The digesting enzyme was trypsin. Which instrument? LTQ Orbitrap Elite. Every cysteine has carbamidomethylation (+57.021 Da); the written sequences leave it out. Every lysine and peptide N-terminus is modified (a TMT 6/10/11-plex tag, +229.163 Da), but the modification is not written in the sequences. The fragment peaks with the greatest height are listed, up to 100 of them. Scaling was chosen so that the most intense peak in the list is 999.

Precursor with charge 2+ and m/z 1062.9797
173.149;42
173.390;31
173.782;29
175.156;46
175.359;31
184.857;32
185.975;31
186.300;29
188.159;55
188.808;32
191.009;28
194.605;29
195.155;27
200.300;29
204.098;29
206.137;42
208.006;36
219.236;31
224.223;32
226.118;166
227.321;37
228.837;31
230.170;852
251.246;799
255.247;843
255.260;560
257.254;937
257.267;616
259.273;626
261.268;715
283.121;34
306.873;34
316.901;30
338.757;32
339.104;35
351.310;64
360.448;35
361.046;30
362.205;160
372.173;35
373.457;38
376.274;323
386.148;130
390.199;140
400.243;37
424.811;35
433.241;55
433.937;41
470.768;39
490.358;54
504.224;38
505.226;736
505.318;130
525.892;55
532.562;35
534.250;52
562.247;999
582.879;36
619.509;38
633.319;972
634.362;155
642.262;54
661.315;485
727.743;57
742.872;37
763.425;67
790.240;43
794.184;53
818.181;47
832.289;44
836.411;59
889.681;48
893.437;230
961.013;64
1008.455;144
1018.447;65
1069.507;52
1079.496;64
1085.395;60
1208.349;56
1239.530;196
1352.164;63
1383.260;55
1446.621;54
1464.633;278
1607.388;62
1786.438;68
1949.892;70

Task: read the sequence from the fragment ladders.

The 2+ precursor at m/z 1062.9797 corresponds to a neutral mass of 2123.945 Da.

y fragments, read from the C-terminus, starting with one water and one proton (19.018):
y1 376.274: +357.256 = K(+229.16)
y2 505.318: +129.044 = E
y3 634.362: +129.044 = E
y5 836.411: +202.049 = possibly D + S
y6 893.437: +57.026 = G
y7 1008.455: +115.018 = D
y8 1079.496: +71.041 = A
y9 1239.530: +160.034 = C(+57.02)
y11 1464.633: +225.103 = possibly P + Q
Last y -> MH+ (whole peptide): 660.32 = a gap, not read here

b ions read from the N-terminal end; the starting point is a proton (1.007):
b1 390.199: +389.192 = C(+57.02) with the terminal +229.16
b2 505.226: +115.027 = D
b3 562.247: +57.021 = G
b4 661.315: +99.068 = V

That gives CDGV<225.103>CADG<202.049>EEK; these steps do not settle the rest.

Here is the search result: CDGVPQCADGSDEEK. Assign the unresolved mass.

PQ weighs 225.111, for the gap of 225.103.
SD weighs 202.059, for the gap of 202.049.
Whole peptide: calculated 2123.951 Da, measured 2123.945.

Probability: 0.99
Identified fragments: 230.170 is whole tag, 362.205 is a1, 376.274 is y1, 386.148 is internal PQC, 390.199 is b1, 505.226 is b2, 505.318 is y2, 534.250 is a3, 562.247 is b3, 633.319 is a4, 634.362 is y3, 661.315 is b4, 836.411 is y5, 893.437 is y6, 1008.455 is y7, 1079.496 is y8, 1239.530 is y9, 1446.621 is y11-H2O, 1464.633 is y11